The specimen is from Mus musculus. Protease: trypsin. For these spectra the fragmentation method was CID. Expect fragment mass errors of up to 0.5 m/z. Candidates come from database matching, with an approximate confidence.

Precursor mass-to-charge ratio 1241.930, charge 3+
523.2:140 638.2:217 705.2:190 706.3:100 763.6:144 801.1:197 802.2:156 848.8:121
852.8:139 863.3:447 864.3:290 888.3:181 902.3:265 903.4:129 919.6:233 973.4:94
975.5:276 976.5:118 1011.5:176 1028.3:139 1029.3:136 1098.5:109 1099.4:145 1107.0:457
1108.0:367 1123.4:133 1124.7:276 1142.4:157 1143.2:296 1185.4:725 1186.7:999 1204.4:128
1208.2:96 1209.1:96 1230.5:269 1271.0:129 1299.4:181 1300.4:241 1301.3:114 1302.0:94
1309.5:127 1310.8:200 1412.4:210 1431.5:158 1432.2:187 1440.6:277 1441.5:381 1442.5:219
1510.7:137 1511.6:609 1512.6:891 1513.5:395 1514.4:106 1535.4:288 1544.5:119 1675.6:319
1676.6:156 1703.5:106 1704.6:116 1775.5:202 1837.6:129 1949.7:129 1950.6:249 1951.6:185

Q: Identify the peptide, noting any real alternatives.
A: (+229.16)-NTFIGTPYWMAPEVIAC(+57.02)DENPDATYDFK(+229.16) (high)

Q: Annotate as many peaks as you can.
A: 523.2 y_2; 638.2 y_3; 902.3 y_5; 973.4 y_6; 1185.4 y_8; 1299.4 y_9; 1703.5 y_12; 1107.0 y_17++; 1142.4 y_18++; 1208.2 y_19++; 1431.5 y_22++; 705.2 b_4; 863.3 b_6; 1123.4 b_8; 1309.5 b_9; 1440.6 b_10; 1511.6 b_11; 975.5 b_15++; 706.3 b_4 isotope; 864.3 b_6 isotope; 903.4 y_5 isotope; 1704.6 y_12 isotope

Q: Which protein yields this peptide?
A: Traf2 and NCK-interacting protein kinase (Tnik, P83510), residues 186 to 213.

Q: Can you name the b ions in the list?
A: b4, b6, b8, b9, b10, b11 and b15.

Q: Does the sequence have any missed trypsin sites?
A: None were missed.